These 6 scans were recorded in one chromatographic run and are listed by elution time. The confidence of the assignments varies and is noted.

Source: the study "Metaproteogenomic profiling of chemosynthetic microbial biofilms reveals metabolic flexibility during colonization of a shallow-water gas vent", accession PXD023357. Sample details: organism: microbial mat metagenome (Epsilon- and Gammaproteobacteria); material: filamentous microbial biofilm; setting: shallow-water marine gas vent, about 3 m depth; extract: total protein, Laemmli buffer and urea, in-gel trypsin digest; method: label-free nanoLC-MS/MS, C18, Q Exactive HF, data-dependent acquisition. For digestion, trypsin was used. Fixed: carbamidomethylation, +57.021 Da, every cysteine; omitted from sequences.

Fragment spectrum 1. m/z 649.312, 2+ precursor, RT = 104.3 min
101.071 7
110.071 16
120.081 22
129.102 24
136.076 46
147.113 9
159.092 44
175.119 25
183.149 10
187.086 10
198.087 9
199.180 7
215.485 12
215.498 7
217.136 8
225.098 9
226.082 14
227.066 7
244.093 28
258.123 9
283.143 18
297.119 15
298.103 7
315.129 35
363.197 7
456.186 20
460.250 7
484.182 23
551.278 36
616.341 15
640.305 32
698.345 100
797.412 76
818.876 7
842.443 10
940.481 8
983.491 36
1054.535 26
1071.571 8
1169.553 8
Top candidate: QN[Deamidated]AWVFSTSTR [secure]
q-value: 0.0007
Neutral mass: 1296.609 Da
Stretches of unproven order: S7-T8, S9-T10
Peak annotations:
  175.12 y(1) +R
  363.20 y(3) +ST
  551.28 y(5) +ST
  698.35 y(6) +F
  797.41 y(7) +V
  983.49 y(8) +W
  1054.54 y(9) +A
  1169.55 y(10) +N[Deamidated]
  244.09 b(2) +QN[Deamidated]
  315.13 b(3) +A
  226.08 b(2)-H2O
  227.07 b(2)-NH3
  297.12 b(3)-H2O
  298.10 b(3)-NH3
  484.18 b(4)-NH3
  101.07 a(1)
  640.31 p-H2O^2
  258.12 internal-AW
  120.08 Imm-F
  159.09 Imm-W

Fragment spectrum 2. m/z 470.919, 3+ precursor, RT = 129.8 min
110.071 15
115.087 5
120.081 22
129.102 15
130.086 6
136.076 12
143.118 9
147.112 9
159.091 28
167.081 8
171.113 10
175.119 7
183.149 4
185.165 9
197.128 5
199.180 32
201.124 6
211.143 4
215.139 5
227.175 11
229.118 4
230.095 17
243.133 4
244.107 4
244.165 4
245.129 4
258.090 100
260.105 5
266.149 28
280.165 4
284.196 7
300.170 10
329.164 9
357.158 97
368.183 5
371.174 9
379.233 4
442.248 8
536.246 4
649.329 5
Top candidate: ILIIEDEVTLSK with a calcium ion in place of two protons (+37.947 Da) (unlocalised) [uncertain]
Neutral mass: 1409.735 Da
Peak annotations:
  147.11 y(1) +K
  536.25 y(9)^2
  649.33 y(11)^2 +LI
  227.18 b(2) +IL
  129.10 y(1)-H2O
  130.09 y(1)-NH3
  199.18 a(2)

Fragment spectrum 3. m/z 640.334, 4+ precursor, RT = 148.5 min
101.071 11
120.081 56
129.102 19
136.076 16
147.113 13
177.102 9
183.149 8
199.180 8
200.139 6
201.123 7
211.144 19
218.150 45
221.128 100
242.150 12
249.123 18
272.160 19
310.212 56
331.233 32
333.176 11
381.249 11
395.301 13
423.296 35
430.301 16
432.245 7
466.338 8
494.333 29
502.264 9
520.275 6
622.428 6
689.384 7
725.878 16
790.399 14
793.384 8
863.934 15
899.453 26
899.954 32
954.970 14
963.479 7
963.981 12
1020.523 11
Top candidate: TFTGIIQAFENYQDKLKEVGT[Formyl]K [probable]
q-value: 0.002
Neutral mass: 2557.307 Da
Stretches of unproven order: T1-F2, T3-I5, N11-L16, K17-E18, G20-T21
Peak annotations:
  147.11 y(1) +K
  333.18 y(3) +GT[Formyl]
  432.25 y(4) +V
  689.38 y(6) +KE
  725.88 y(12)^2
  790.40 y(13)^2 +E
  863.93 y(14)^2 +F
  899.45 y(15)^2 +A
  963.48 y(16)^2 +Q
  249.12 b(2) +TF
  520.28 b(5) +TGI
  129.10 y(1)-H2O
  954.97 y(16)-NH3^2
  502.26 b(5)-H2O
  221.13 a(2)
  242.15 internal-IQ
  272.16 internal-TGI
  101.07 Imm-Q
  120.08 Imm-F
  136.08 Imm-Y
  899.95 y(15)^2 isotope
  963.98 y(16)^2 isotope

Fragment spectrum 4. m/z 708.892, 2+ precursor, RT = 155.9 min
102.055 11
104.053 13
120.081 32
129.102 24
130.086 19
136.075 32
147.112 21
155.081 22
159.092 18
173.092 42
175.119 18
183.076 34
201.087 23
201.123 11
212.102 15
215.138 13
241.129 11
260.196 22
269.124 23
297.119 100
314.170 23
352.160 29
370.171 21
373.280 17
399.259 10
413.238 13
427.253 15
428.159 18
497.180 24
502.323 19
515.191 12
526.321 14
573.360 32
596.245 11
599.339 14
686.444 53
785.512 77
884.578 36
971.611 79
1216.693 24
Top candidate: EAGGMSVVIAQ[Deamidated]LLK [secure]
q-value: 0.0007
Neutral mass: 1415.769 Da
Stretches of unproven order: E1-A2, G3-M5
Peak annotations:
  147.11 y(1) +K
  260.20 y(2) +L
  373.28 y(3) +L
  502.32 y(4) +Q[Deamidated]
  573.36 y(5) +A
  686.44 y(6) +I
  785.51 y(7) +V
  884.58 y(8) +V
  971.61 y(9) +S
  1216.69 y(12) +GGM
  201.09 b(2) +EA
  129.10 y(1)-H2O
  130.09 y(1)-NH3
  183.08 b(2)-H2O
  297.12 b(4)-H2O
  428.16 b(5)-H2O
  515.19 b(6)-H2O
  102.06 a(1)
  173.09 a(2)
  314.17 internal-IAQ[Deamidated]
  399.26 internal-SVVI
  413.24 internal-VIAQ[Deamidated]
  427.25 internal-IAQ[Deamidated]L
  104.05 Imm-M

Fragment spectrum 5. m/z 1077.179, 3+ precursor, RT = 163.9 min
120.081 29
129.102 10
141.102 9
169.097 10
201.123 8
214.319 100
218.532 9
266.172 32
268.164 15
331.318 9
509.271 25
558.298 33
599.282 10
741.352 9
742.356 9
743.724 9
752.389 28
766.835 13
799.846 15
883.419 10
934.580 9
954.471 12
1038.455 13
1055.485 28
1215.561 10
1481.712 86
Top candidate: QTDHLEM[Oxidation]IASENFTIPAVMEAMGSVFTNK isolated at M+2 [probable]
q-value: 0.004
Neutral mass: 3228.515 Da (M+2 peak)
Stretches of unproven order: Q1-A9, S10-F13, T14-I15, P16-E20, G23-V25, F26-K29
Peak annotations:
  509.27 y(4)
  752.39 y(7) +GSV
  883.42 y(8) +M
  954.47 y(9) +A
  1481.71 y(14)
  741.35 y(14)^2
  1055.49 b(9)
  766.84 b(13)^2
  129.10 y(1)-H2O
  1038.46 b(9)-NH3
  141.10 internal-PA-CO
  169.10 internal-PA
  268.16 internal-PAV
  599.28 internal-PAVMEA
  120.08 Imm-F

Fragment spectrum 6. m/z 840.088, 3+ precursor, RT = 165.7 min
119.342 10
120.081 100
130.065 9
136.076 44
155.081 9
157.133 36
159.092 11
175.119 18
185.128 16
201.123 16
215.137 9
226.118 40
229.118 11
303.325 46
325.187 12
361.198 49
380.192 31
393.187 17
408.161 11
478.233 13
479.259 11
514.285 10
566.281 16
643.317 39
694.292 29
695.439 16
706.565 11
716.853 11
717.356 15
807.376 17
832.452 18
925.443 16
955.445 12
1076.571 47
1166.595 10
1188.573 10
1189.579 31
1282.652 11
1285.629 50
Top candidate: ALLTM[Oxidation]DNPTIFPGPQVLW[Dioxidation]DWR [outside chance] / ALLTM[Oxidation]DNPTIFPGPQVLWDW[Dioxidation]R [outside chance]
The site of the modification is ambiguous.
Neutral mass: 2517.242 Da
Peak annotations under the best match:
  175.12 y(1) +R
  361.20 y(2) +W
  694.29 y(4) +W[Dioxidation]D
  807.38 y(5) +L
  566.28 y(8)^2 +PQV
  1188.57 y(9) +G
  1285.63 y(10) +P
  643.32 y(10)^2
  716.85 y(11)^2 +F
  185.13 b(2) +AL
  955.45 b(9)-H2O
  157.13 a(2)
  155.08 internal-PG
  215.14 internal-LT
  226.12 internal-PQ
  325.19 internal-PQV
  380.19 internal-PGPQ
  479.26 internal-PGPQV
  120.08 Imm-F
  159.09 Imm-W
  717.36 y(11)^2 isotope